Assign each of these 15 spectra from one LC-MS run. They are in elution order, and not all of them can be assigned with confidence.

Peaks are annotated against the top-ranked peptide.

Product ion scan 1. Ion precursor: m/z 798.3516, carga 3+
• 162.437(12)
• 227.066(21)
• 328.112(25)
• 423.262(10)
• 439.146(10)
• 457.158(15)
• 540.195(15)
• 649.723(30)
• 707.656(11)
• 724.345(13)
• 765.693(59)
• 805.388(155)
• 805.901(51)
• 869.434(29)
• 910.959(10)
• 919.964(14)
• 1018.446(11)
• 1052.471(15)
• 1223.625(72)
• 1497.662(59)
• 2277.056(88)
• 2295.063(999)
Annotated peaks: b2-H3PO4 at 227.066, b3-H3PO4 at 328.112, y3 at 423.262, b4-H3PO4 at 457.158, y6 at 724.345, p-H3PO4+++ at 765.693, y15++ at 805.388, y16++ at 869.434, y17-H2O++ at 910.959, y17++ at 919.964, b19-H3PO4++ at 1018.446, y11 at 1223.625
Plausible peptides:
- [Acetyl]-S[Phospho]DTETKPSSDGGEKKDGEYIK: likely, 65%
- [Acetyl]-SDT[Phospho]ETKPSSDGGEKKDGEYIK: unlikely, 20%
- [Acetyl]-SDTET[Phospho]KPSSDGGEKKDGEYIK: unlikely, 5%
From protein: Small ubiquitin-related modifier (LOC113092351, A0A6P6NYI8) | Protein positions: 2-22

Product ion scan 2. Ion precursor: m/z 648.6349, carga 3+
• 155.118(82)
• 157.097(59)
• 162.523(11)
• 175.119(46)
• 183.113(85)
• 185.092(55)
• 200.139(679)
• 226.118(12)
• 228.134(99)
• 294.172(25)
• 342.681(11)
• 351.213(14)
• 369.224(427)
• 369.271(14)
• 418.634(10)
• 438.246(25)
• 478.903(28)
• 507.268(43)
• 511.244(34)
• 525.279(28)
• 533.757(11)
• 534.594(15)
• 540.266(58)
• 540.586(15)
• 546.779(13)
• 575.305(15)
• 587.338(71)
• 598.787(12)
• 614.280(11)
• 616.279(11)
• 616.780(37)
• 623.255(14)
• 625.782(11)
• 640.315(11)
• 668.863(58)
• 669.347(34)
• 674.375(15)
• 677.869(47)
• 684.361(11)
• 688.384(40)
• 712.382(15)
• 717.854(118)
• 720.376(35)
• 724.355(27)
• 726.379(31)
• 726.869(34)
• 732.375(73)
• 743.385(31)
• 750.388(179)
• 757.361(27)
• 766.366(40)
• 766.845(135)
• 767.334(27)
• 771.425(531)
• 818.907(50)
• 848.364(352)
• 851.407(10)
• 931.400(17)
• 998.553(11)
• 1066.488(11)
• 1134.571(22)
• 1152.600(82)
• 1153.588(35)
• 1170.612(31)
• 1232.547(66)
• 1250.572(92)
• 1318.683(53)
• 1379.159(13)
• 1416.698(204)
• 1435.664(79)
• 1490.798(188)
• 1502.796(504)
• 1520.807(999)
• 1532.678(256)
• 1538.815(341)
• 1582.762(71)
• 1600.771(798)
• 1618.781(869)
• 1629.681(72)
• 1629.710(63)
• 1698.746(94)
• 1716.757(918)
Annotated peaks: int(PS-CO) at 157.097, y1 at 175.119, int(PS) at 185.092, a2 at 200.139, int(PQ) at 226.118, b2 at 228.134, y3-H2O at 351.213, y3 at 369.224, y4-H3PO4 at 438.246, y5-H3PO4 at 525.279, int(PSPHR) at 575.305, y5 at 623.255, int(PSPHRL) at 688.384, y12-H3PO4++ at 717.854, y7-H3PO4 at 750.388, y12++ at 766.845, y7 at 848.364, y8-H3PO4 at 931.400, b9-H3PO4 at 998.553, y12 at 1532.678, y14-H3PO4 at 1618.781, y14-H2O at 1698.746, y14 at 1716.757
Plausible peptides:
- NIPSPHRLT[Phospho]PQSS[Phospho]PPR: probable, 90%
- NIPSPHRLT[Phospho]PQS[Phospho]SPPR: unlikely, 5%
Formula: C77H128N26O29P2 | Residues the ladder does not order: N1-I2, P3-S4, P5-T9, P10-Q11, S12-S13

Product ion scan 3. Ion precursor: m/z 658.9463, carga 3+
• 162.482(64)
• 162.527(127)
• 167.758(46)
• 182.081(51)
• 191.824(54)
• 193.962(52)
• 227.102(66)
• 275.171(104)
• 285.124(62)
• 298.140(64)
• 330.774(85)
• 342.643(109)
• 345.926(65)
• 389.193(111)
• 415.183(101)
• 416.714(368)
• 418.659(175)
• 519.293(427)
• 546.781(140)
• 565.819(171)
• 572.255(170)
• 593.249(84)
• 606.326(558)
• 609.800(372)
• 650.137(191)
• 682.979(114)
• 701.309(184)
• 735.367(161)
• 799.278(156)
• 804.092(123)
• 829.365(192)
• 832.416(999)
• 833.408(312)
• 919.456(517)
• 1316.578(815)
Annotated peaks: int(PE) at 227.102, y2 at 275.171, b3 at 389.193, b7-H3PO4++ at 415.183, y7++ at 416.714, y4 at 519.293, b5-H3PO4 at 572.255, y5 at 606.326, b6-H3PO4 at 701.309, y6 at 735.367, b6 at 799.278, b7-H3PO4 at 829.365, y7 at 832.416, y8 at 919.456
Plausible peptides:
- RTMS[Phospho]NEQESPESPFQK: probable, 85%
- RT[Phospho]MSNEQESPESPFQK: unlikely, 10%
Formula: C78H124N23O33PS | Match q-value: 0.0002 | From protein: Reticulon (rtn3, A0A6P6PNP2) | Residues the ladder does not order: R1-M3, S4-E6, Q7-E8, P13-F14, Q15-K16

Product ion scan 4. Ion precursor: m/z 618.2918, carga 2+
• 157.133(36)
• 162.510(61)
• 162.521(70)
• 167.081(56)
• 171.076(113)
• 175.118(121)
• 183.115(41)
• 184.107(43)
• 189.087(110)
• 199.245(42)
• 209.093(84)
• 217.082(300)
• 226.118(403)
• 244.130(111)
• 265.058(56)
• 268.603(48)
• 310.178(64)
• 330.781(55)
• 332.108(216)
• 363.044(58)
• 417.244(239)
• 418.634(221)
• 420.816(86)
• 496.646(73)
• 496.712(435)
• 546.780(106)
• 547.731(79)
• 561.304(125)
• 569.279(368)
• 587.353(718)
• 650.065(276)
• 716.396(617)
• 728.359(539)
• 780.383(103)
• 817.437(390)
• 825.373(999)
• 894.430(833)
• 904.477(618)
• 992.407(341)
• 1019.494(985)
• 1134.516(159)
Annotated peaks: y1 at 175.118, a2 at 189.087, b2 at 217.082, b3 at 332.108, y3 at 417.244, y5 at 587.353, y6 at 716.396, y7 at 817.437, y8 at 904.477, y9 at 1019.494, y10 at 1134.516
Plausible peptides:
- TDDSTEGILER: confident, 99%
Formula: C49H82N14O23 | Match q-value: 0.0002 | From protein: Drebrin (dbn1, A0A6P6IVV4) | Protein positions: 317-327 | Residues the ladder does not order: G7-I8, L9-E10

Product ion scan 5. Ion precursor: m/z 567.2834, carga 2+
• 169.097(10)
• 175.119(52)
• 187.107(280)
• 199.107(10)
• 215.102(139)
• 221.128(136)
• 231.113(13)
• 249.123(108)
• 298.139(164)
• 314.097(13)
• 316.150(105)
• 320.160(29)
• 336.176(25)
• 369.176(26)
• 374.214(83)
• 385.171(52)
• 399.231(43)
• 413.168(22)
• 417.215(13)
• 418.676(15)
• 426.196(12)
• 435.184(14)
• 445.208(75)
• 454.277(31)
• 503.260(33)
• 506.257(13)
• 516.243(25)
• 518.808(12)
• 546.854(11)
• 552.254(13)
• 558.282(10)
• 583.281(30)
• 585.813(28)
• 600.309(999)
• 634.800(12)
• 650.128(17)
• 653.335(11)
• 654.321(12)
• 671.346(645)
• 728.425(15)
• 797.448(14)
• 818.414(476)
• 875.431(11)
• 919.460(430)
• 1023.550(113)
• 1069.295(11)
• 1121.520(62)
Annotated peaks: int(AP) at 169.097, y1 at 175.119, a2 at 187.107, b2 at 215.102, int(TF-CO) at 221.128, int(TF-H2O) at 231.113, int(TF) at 249.123, b3-H2O at 298.139, b3 at 316.150, int(TFA) at 320.160, y6++ at 336.176, int(APEA) at 369.176, y3 at 374.214, int(TFAP) at 417.215, int(PEAQ) at 426.196, b4-H2O at 445.208, y4 at 503.260, b5-H2O at 516.243, p-H2O++ at 558.282, y5-NH3 at 583.281, y5 at 600.309, y6-H2O at 653.335, y6-NH3 at 654.321, y6 at 671.346, y7 at 818.414, y8 at 919.460
Plausible peptides:
- DVTFAPEAQR: confident, 99%
Formula: C49H76N14O17 | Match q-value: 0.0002 | Residues the ladder does not order: D1-V2, A8-Q9

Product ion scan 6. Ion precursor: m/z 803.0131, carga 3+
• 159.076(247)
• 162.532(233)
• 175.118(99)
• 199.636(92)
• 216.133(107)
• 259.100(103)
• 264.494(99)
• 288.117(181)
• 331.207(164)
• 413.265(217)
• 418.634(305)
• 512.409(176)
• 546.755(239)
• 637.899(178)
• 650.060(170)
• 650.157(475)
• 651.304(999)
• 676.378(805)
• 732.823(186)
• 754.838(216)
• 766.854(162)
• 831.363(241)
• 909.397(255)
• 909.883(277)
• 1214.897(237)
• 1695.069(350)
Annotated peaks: b2 at 159.076, y1 at 175.118, b3 at 288.117, y3 at 331.207, y6 at 676.378, y15++ at 831.363, y17++ at 909.397
Plausible peptides:
- SAESSGAGVSKPSDGC[Carbamidomethyl]SS[Phospho]PTFGVR: likely, 65%
- SAESSGAGVSKPSDGC[Carbamidomethyl]S[Phospho]SPTFGVR: unlikely, 15%
- SAESSGAGVSKPS[Phospho]DGC[Carbamidomethyl]SSPTFGVR: unlikely, 5%
From protein: Plakophilin-4-like isoform X1 (LOC113093118, A0A6P6P1G9) | Protein positions: 90-113

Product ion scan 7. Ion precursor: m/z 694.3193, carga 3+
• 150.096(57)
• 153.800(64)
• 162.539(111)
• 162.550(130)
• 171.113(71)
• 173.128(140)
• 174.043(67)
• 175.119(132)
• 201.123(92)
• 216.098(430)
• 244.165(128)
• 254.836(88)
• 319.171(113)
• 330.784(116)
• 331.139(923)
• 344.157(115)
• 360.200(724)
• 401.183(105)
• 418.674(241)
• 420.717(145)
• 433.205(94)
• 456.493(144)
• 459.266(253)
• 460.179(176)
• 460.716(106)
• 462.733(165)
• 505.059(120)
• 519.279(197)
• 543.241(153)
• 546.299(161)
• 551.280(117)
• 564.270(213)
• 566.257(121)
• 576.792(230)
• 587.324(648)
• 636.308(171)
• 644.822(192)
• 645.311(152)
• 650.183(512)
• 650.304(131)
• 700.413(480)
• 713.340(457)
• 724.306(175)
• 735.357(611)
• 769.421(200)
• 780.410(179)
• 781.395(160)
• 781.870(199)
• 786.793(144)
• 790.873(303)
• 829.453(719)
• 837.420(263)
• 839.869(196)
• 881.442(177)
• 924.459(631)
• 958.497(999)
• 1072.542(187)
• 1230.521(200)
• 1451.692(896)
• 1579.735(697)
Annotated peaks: b2 at 171.113, y1 at 175.119, y3 at 319.171, y9++ at 462.733, y10++ at 519.279, y5 at 546.299, y11++ at 576.792, y14-H3PO4++ at 735.357, y7 at 780.410, y8 at 837.420, y15-NH3++ at 839.869, y9 at 924.459
Plausible peptides:
- AVSQQTS[Phospho]FDLSGPHNLSGR: possible, 55%
- AVSQQT[Phospho]SFDLSGPHNLSGR: possible, 40%
From protein: TP53-binding protein 1 (LOC113106272, A0A6P6PSL3) | Protein positions: 1041-1059

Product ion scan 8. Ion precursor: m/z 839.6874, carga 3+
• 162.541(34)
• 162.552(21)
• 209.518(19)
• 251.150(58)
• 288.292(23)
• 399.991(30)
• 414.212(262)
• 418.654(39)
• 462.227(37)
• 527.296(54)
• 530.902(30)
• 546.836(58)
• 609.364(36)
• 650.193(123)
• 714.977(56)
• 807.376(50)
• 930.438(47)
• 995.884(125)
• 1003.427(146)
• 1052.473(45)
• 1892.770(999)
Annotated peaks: int(HL) at 251.150, b3 at 414.212, y7++ at 462.227, b4 at 527.296, y16++ at 995.884, y17-H3PO4++ at 1003.427, y16-H3PO4 at 1892.770
Plausible peptides:
- IYHLPDAES[Phospho]DEDEDFKEQTR: possible, 50%
- IYHLPDAESDEDEDFKEQT[Phospho]R: unlikely, 10%

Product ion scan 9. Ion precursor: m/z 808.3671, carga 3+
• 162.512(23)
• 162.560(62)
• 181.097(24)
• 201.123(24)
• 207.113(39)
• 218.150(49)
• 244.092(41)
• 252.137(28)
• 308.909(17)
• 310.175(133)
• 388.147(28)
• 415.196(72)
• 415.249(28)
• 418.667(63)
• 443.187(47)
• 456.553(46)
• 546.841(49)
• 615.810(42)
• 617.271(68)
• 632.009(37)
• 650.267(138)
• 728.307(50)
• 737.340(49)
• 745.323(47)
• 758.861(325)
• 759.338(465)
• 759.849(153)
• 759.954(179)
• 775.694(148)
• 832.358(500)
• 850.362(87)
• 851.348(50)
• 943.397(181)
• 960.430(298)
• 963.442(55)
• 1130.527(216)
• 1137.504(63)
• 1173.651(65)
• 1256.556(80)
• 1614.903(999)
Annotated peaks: y2 at 310.175, int(SDQG) at 388.147, b4-H2O at 443.187, y4 at 617.271, y5-NH3 at 728.307, y5 at 745.323, y6 at 832.358, b8 at 850.362, y7-NH3 at 943.397, y7 at 960.430, b9 at 963.442, y9 at 1130.527
Plausible peptides:
- EPAYSTSNISDQGLQSQC[Carbamidomethyl]FYK: probable, 90%
Formula: C104H155N27O38S | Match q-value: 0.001 | From protein: LOW QUALITY PROTEIN: microtubule-associated protein 1A-like (LOC113106275, A0A6P6PRR7) | Protein positions: 1957-1977 | Residues the ladder does not order: E1-N8, S10-Q12, G13-L14, C18-F19, Y20-K21

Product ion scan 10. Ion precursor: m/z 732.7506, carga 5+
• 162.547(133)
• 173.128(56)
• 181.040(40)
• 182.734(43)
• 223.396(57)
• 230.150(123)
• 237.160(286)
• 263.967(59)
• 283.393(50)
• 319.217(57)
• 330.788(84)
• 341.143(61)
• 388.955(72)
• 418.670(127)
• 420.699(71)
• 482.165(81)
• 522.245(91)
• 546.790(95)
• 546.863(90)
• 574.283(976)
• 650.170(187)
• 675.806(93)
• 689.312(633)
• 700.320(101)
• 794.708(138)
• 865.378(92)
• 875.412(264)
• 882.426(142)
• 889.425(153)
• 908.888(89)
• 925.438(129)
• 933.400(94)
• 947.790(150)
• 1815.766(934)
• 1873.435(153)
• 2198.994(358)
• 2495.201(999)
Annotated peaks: b2 at 230.150, int(PNE) at 341.143, y5 at 574.283, y6 at 689.312, b21+++ at 794.708, y15++ at 875.412, y8 at 889.425, b22 at 2495.201
Plausible peptides:
- TKLDFSC[Carbamidomethyl]VGGTDNIKHHNEVELFESIDPNESK: possible, 60%

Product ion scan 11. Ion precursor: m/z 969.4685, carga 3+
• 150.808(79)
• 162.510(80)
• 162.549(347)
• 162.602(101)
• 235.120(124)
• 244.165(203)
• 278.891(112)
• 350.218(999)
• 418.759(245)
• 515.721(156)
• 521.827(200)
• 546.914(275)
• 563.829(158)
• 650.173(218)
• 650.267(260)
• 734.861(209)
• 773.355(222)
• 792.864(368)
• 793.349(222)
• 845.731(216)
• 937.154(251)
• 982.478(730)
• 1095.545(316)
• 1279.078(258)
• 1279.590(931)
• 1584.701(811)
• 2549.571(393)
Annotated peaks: int(HP) at 235.120, y2 at 244.165, b3 at 350.218, y15++ at 792.864, b8 at 982.478, b9 at 1095.545, y23++ at 1279.078, b23-H2O++ at 1279.590, y15 at 1584.701
Plausible peptides:
- LVHPDYAWIVQPSSGAAY[Phospho]ERPGTSPK: possible, 45%
- LVHPDYAWIVQPSSGAAYERPGTS[Phospho]PK: unlikely, 10%

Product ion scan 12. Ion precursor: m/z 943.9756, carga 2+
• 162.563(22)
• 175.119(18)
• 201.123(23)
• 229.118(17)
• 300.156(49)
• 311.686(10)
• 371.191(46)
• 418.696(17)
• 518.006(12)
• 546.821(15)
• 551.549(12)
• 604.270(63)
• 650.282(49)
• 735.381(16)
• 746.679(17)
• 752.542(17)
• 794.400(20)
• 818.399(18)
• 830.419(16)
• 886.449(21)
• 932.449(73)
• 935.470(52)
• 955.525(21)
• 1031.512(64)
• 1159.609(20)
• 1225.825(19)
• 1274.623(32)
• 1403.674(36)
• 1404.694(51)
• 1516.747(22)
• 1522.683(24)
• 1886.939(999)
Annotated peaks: y1 at 175.119, a2 at 201.123, b2 at 229.118, b3 at 300.156, b4 at 371.191, y6 at 604.270, y15++ at 794.400, y8 at 818.399, y17++ at 886.449, y9 at 932.449, p-NH3++ at 935.470, b9 at 955.525, y10 at 1031.512, y11 at 1159.609, y12 at 1274.623, y13 at 1403.674, y14 at 1516.747, p at 1886.939
Plausible peptides:
- DLAALEDKVNTLGGEADR: confident, 99%
Formula: C78H131N23O31 | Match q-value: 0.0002 | Residues the ladder does not order: T11-L12, G13-D17

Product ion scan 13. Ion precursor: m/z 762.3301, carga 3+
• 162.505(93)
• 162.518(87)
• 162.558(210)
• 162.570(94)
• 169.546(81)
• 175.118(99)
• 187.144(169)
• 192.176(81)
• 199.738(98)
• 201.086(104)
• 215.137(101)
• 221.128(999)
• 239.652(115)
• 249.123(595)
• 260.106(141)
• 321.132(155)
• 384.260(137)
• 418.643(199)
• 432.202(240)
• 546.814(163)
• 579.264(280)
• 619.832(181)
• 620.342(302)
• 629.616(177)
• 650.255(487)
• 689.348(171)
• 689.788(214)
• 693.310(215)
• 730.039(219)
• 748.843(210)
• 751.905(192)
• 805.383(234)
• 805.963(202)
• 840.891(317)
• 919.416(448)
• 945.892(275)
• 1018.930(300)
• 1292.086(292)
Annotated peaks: y1 at 175.118, a2 at 221.128, b2 at 249.123, y3 at 432.202, b5 at 579.264, y5 at 693.310, y7 at 919.416, y16++ at 1018.930
Plausible peptides:
- TFMQAISEKYS[Phospho]PENFPC[Carbamidomethyl]R: likely, 75%
- TFMQAISEKY[Phospho]SPENFPC[Carbamidomethyl]R: unlikely, 5%
- TFMQAIS[Phospho]EKYSPENFPC[Carbamidomethyl]R: unlikely, 5%
From protein: Tubulin-specific chaperone cofactor E-like protein (LOC113058411, A0A6P6LER4) | Protein positions: 10-27

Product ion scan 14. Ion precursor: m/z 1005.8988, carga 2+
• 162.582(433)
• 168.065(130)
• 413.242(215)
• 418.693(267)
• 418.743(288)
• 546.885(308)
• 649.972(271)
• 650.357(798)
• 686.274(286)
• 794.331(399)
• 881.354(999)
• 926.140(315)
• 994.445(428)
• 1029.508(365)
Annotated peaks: y6 at 794.331, y7 at 881.354, y8 at 994.445
Plausible peptides:
- SSLTS[Phospho]MDSQLSGC[Carbamidomethyl]WESR: unlikely, 15%
- SSLTSMDS[Phospho]QLSGC[Carbamidomethyl]WESR: unlikely, 15%
- S[Phospho]SLTSMDSQLSGC[Carbamidomethyl]WESR: unlikely, 10%
- SSLT[Phospho]SMDSQLSGC[Carbamidomethyl]WESR: unlikely, 10%

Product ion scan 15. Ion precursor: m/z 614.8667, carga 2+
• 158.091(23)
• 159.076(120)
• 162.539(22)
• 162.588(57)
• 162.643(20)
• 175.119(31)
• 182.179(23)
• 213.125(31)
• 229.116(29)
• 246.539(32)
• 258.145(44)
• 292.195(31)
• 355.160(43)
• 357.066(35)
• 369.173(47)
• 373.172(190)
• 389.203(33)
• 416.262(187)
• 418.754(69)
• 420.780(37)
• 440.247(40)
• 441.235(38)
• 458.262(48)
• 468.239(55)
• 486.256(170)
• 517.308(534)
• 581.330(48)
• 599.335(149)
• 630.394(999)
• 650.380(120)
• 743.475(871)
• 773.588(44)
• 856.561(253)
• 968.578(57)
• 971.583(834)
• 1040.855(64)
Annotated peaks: y1-NH3 at 158.091, b2 at 159.076, y1 at 175.119, int(DL) at 229.116, b3 at 258.145, b4-H2O at 355.160, b4 at 373.172, y4 at 416.262, a5 at 458.262, b5 at 486.256, y5 at 517.308, b6-H2O at 581.330, b6 at 599.335, y6 at 630.394, y7 at 743.475, y8 at 856.561, y9 at 971.583
Plausible peptides:
- TGVDLLLTGALR: confident, 99%
Formula: C54H97N15O17 | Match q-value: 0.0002 | Residues the ladder does not order: T1-G2, G9-L11

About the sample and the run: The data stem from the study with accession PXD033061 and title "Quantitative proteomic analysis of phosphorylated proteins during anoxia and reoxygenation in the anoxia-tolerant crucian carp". Organism of origin: Carassius carassius. Brain tissue lysed, acetone-precipitated, reduced, alkylated and trypsin-digested; phosphopeptides enriched on TiO2; nano-LC C18 50 cm, 180 min gradient; Q Exactive data-dependent top-10 HCD, label-free quantitation. Experimental condition: material: brain; extract: phosphopeptides (TiO2 enrichment). Digest: trypsin. MS/MS acquired on Q Exactive.